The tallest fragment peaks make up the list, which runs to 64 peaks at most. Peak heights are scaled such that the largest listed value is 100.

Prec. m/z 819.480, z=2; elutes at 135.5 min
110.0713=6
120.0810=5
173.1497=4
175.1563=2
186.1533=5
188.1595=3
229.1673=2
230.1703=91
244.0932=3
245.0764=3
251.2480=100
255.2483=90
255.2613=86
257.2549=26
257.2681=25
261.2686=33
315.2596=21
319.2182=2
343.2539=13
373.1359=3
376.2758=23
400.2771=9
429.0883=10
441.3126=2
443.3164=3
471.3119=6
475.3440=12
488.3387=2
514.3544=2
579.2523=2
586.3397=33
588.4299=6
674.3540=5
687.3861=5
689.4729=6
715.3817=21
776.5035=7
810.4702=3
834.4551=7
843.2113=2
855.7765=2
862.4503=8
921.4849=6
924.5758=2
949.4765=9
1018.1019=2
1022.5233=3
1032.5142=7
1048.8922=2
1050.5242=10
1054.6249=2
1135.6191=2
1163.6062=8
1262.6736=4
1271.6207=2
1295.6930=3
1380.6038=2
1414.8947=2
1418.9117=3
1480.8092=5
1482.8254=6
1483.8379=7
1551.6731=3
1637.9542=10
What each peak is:
ion	m/z
y1	376.2758
y2	475.3440
y3	588.4299
y4	689.4729
y5	776.5035
y10	1295.6930
b1	343.2539
b2	400.2771
b3	471.3119
b4	586.3397
b5	715.3817
b6	862.4503
b7	949.4765
b8	1050.5242
b9	1163.6062
b10	1262.6736
b8-H2O	1032.5142
a1	315.2596
a3	443.3164
a5	687.3861
a6	834.4551
a7	921.4849
a9	1135.6191
parent-H2O++	810.4702
parent	1637.9542
int(GAD)	244.0932
int(GADE)	373.1359
imm(F)	120.0810
intact tag	230.1703
Interpretation: (+229.16)-IGADEFSTLVK(+229.16)
Conf.: 99%
Could also be: none found
Explained intensity: 43% | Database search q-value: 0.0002 | Source protein: Parvalbumin (A0A3Q2E620) | Species: Cyprinodon variegatus | Observed mass: 1636.945 Da | Order taken from the database: none

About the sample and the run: The specimen is from Cyprinodon variegatus. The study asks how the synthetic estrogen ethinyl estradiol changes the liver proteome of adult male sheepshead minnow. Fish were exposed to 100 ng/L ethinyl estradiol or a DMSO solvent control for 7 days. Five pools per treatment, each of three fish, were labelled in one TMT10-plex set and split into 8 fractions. For digestion, trypsin was used. Data were collected on LTQ Orbitrap Elite.